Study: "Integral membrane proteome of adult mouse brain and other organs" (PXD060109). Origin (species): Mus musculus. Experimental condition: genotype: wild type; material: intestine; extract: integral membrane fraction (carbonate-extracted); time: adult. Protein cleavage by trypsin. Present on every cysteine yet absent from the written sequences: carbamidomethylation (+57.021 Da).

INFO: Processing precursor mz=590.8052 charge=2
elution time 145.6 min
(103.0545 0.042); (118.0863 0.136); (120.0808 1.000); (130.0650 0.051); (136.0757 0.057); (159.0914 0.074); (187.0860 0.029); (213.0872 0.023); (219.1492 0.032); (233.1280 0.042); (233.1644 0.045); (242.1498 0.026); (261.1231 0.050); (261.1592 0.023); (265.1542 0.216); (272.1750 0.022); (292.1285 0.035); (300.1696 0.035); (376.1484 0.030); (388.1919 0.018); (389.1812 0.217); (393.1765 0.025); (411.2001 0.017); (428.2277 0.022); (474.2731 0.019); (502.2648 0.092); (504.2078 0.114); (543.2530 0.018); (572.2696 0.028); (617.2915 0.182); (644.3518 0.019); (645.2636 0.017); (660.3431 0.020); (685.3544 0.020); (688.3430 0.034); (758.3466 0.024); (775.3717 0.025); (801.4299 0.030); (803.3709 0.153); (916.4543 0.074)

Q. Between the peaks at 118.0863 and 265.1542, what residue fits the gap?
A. The difference is 147.0679, which corresponds to phenylalanine (F), residue mass 147.0684.

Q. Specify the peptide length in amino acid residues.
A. 9 residues in total.

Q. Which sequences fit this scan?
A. DPYQLWLFV, 0.99

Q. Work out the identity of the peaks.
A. imm. F = 120.08, PYQ internal = 389.18, y2 = 265.15, b5 = 617.29, b6 = 803.37, y1 = 118.09, b4 = 504.21, PYQL internal = 502.26, imm. W = 159.09, b7 = 916.45, imm. Y = 136.08, PY internal = 261.12, LF-CO internal = 233.16, PY-CO internal = 233.13, LW internal = 300.17, YQ internal = 292.13, PYQLW internal = 688.34, PYQLWL internal = 801.43, b3 = 376.15, QL internal = 242.15, a6 = 775.37, LF internal = 261.16, b2 = 213.09, QLW internal = 428.23, LW-CO internal = 272.18

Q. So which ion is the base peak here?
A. What appears at m/z 120.0808 is imm. F, namely the immonium ion of phenylalanine.